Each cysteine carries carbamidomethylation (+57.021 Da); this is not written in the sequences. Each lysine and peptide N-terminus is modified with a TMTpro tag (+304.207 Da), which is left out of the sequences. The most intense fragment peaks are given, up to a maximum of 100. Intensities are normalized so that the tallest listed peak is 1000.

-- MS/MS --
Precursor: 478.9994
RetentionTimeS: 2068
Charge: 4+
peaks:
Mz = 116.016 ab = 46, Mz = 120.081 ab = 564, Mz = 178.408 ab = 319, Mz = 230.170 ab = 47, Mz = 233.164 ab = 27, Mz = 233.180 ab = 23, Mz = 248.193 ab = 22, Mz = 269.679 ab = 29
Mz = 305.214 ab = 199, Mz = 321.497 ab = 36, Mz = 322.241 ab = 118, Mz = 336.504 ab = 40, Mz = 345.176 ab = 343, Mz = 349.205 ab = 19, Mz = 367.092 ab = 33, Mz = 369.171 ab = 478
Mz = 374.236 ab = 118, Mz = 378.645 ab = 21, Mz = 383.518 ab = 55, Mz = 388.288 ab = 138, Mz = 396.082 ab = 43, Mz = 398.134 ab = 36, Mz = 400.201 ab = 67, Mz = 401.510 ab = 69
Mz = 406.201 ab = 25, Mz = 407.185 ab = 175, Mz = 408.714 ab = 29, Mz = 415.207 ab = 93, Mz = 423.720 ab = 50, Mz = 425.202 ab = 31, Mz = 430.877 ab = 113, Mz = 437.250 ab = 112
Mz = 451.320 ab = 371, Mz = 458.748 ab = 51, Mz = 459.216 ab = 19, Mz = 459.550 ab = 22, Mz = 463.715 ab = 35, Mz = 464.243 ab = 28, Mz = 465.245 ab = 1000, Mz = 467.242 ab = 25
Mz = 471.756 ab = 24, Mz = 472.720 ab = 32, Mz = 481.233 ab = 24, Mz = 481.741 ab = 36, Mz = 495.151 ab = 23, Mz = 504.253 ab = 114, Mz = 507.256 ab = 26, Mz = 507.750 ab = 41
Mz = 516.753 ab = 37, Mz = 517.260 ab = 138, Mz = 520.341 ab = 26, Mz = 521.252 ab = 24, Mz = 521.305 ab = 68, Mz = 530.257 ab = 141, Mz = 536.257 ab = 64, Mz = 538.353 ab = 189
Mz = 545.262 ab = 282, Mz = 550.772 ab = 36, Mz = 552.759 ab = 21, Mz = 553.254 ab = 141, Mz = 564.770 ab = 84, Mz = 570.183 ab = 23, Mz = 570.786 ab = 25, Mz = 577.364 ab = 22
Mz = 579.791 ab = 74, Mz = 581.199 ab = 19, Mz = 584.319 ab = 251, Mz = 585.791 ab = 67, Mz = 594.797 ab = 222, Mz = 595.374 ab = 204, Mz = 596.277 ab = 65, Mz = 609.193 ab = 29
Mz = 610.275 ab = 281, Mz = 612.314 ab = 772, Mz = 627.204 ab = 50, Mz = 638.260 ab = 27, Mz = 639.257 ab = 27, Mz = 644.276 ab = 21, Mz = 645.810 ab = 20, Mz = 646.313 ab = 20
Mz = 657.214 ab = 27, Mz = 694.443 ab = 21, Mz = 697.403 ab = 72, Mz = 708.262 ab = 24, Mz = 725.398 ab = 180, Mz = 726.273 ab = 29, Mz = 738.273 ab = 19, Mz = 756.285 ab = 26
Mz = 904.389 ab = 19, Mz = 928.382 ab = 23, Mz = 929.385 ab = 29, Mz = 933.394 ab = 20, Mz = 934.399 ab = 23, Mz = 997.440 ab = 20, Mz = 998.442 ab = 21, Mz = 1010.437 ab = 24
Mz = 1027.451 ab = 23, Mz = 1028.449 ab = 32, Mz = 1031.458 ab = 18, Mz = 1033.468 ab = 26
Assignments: 451.320 -> y1+, 538.353 -> y2+, 269.679 -> y2++, 595.374 -> y3+, 694.443 -> y4+, 481.233 -> y6++, 516.753 -> y7++, 545.262 -> y8++, 594.797 -> y9++, 465.245 -> b1+, 612.314 -> b2+, 725.398 -> b3+, 520.341 -> y2-H2O+, 577.364 -> y3-H2O+, 472.720 -> y6-NH3++, 507.750 -> y7-H2O++, 536.257 -> y8-H2O++, 585.791 -> y9-H2O++, 437.250 -> a1+, 584.319 -> a2+, 697.403 -> a3+, 367.092 -> int. D[+37.9469]NV, 396.082 -> int. GAD[+37.9469]N, 120.081 -> immonium F, 305.214 -> tag ion
Peptide call: CFIVGADNVGSK with a calcium ion in place of two protons (+37.947 Da) (unlocalised)
Est. probability: 90%
Competing matches: none close
Measured neutral mass: 1911.968 Da

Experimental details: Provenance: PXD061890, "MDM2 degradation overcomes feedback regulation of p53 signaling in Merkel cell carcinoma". Organism of origin: Homo sapiens. The protein sample was treated with trypsin for digestion. Spectra were acquired by HCD fragmentation; the instrument was Orbitrap Fusion Lumos.